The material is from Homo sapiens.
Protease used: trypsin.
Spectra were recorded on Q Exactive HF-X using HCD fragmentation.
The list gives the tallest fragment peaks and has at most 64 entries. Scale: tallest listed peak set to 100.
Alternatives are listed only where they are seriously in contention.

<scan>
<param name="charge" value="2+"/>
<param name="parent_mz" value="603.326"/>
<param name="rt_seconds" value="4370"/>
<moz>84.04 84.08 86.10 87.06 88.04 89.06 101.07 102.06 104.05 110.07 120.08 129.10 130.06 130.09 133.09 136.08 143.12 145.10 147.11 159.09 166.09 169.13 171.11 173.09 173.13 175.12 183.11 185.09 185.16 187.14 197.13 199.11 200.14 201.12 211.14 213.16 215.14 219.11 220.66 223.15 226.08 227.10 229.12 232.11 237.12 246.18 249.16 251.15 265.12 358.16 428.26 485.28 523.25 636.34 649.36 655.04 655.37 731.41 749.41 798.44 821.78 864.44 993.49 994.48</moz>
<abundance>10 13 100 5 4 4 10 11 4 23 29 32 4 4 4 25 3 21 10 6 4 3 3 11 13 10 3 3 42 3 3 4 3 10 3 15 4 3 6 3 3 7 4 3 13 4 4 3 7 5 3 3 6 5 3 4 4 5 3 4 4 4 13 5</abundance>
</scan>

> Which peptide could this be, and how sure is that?
LVEDILSSCKV 0.99

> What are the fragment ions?
imm E-H2O 84.04
imm K-NH3 84.08
imm L/I 86.10
imm D 88.04
imm E 102.06
a2 185.16
b2 213.16
y2 246.18
internal EDI 358.16
y5 523.25
y6 636.34
y7-H2O 731.41
y7 749.41
y8 864.44
y9 993.49

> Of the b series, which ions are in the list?
b2.

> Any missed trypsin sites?
1; cleavage was missed after K10.